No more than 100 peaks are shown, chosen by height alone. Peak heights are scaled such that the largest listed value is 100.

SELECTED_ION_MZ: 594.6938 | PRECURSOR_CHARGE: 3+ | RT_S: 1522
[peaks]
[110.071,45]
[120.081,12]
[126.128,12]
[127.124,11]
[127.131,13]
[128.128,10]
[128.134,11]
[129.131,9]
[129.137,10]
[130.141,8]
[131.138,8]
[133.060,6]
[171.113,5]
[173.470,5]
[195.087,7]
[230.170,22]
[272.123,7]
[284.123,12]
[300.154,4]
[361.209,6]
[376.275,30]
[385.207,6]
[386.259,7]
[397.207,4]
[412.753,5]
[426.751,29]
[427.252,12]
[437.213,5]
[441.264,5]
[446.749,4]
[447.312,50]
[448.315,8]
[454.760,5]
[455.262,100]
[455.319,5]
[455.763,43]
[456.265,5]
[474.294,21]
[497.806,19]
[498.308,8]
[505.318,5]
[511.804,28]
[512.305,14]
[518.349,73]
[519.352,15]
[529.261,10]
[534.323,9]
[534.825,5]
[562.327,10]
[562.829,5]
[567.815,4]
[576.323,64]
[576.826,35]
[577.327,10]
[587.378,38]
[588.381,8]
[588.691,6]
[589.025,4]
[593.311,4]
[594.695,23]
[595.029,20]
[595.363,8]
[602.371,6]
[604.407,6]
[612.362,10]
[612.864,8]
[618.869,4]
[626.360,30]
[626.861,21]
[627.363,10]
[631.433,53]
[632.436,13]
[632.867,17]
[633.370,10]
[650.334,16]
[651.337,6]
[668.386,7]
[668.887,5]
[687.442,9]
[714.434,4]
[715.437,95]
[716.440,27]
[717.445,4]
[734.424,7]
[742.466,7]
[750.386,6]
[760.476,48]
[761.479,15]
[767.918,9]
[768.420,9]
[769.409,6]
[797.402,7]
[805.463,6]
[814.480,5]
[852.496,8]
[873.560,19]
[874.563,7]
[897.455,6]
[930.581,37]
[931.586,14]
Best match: (tmt)-MLIQHGLELAAK(tmt)
Probability: 99%
Calculated monoisotopic mass: 1781.0639 Da; Precursor error: -2.4 ppm; Intensity explained: 80%; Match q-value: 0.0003; Protein: N-acetyltransferase domain-containing protein (CTHT_0010460, G0S0L7); Residues: 160-171; Order taken from the database: none
Ions assigned:
- b6++, 455.262
- b4, 715.437
- y3, 518.349
- b8++, 576.323
- y4, 631.433
- y2, 447.312
- y5, 760.476
- immonium H, 110.071
- b6++ 13C, 455.763
- b3, 587.378
- y7, 930.581
- b8++ 13C, 576.826
- y1, 376.275
- b5++, 426.751
- b7++, 511.804
- b4 13C, 716.440
- p+++, 594.695
- whole tag, 230.170
- b2, 474.294
- p+++ 13C, 595.029
- y6, 873.560
- b9++, 632.867
- y5 13C, 761.479
- y3 13C, 519.352
- b7++ 13C, 512.305
- y7 13C, 931.586
- y4 13C, 632.436
- tag reporter, 127.131
- internal LELA, 427.252
- tag reporter, 126.128
- tag reporter, 128.134
- tag reporter, 127.124
- b9++ 13C, 633.370
- b8++ 13C2, 577.327
- tag reporter, 129.137
- tag reporter, 128.128
- y8++, 534.323
- tag reporter, 129.131
- a4, 687.442
- tag reporter, 131.138
- b3 13C, 588.381
- p+++ 13C2, 595.363
- tag reporter, 130.141
- b5, 852.496
- y2 13C, 448.315
- y5-H2O, 742.466
- b10++, 668.386
- internal HG, 195.087
- y6 13C, 874.563
- internal ELAA, 385.207
- b1, 361.209
- p-H2O+++, 588.691
- b10++ 13C, 668.887
- b6++ 13C2, 456.265
- internal HGLE, 437.213
- y8++ 13C, 534.825
- internal GL, 171.113
- internal GLE, 300.154
- b4 13C2, 717.445
- b8-NH3++, 567.815
- p-H2O+++ 13C, 589.025
- b6-NH3++, 446.749

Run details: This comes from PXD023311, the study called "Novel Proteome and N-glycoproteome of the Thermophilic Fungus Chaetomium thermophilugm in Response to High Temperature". The sample was prepared from Thermochaetoides thermophila. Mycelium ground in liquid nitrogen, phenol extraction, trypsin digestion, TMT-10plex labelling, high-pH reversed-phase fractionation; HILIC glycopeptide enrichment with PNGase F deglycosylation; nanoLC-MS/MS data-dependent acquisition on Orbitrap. Sample details: strain: CGMCC 3.17990; material: mycelium; medium: CCM medium; time: 3 days growth; temperature: 30, 50 and 55 °C mixed in one TMT set; fraction: 4. The protease here was trypsin. Instrument = Q Exactive Plus; fragmentation = HCD.